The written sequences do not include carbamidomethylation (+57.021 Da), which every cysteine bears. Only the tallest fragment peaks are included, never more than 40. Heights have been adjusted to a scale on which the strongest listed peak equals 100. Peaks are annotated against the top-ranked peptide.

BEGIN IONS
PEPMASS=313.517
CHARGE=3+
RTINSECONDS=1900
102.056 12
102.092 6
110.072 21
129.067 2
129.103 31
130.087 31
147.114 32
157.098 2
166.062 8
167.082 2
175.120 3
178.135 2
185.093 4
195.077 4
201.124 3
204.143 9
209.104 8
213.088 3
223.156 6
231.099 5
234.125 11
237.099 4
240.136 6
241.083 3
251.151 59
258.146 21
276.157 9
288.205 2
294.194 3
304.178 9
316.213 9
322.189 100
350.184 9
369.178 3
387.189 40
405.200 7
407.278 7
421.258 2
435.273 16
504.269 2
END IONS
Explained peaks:
  102.056 imm. E
  110.072 imm. H
  129.103 y1-H2O+
  130.087 y1-NH3+
  147.114 y1+
  209.104 internal HA
  223.156 a2+
  251.151 b2+
  258.146 y2-H2O+
  276.157 y2+
  294.194 a3+
  304.178 b3-H2O+
  322.189 b3+
  387.189 y3-H2O+
  405.200 y3+
  407.278 a4+
  421.258 internal HALV
  435.273 b4+
  504.269 y4+
Rank 1: LHALVEEK
Confidence: 99%
Could also be: none found
Intensity explained: 81%
Precursor neutral mass: 937.529 Da
Order not shown by the fragments: L1-H2

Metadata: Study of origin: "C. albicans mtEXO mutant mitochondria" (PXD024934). Sample source (organism): Candida albicans. Protein cleavage by trypsin. Tandem mass spectra were obtained on LTQ Orbitrap Elite by means of HCD fragmentation.